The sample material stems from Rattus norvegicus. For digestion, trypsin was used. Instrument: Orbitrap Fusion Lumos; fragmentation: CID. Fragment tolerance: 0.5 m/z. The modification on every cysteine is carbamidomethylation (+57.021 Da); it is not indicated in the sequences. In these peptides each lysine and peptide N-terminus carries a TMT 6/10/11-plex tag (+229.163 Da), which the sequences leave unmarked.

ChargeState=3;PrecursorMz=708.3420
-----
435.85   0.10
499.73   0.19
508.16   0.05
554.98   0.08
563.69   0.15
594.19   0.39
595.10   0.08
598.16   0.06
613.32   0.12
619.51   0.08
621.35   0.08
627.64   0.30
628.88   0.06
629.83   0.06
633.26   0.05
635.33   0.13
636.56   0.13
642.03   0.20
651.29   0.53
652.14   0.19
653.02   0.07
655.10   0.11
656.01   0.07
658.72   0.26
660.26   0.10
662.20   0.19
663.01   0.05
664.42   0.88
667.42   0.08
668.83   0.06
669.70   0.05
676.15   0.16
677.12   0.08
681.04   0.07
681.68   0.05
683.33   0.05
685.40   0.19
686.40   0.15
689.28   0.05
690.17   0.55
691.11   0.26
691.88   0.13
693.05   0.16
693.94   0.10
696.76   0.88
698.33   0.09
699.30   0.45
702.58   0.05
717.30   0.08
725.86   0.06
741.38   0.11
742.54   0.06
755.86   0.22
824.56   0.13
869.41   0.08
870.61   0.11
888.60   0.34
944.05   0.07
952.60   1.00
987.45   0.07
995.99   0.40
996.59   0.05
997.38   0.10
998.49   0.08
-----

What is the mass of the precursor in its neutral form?
It comes to 2122.004 Da, via (m/z − 1.00728) × 3.

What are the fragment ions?
- y5, 613.32
- y6 +Q, 741.38
- y7 +Q, 869.41
- y8 +Q, 997.38
- b5, 870.61
- b11^2, 824.56
- b12^2 +Q, 888.60
- b13^2 +Q, 952.60
- b14^2 +S, 995.99
- y9^2 or b7^2, 563.69
- y10^2 or b8^2, 627.64

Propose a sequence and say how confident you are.
QQQQQQQQQQHQQSN (0.99)

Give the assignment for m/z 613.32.
The identity of the m/z 613.32 peak is y5: the last 5 residues (HQQSN), charge 1+.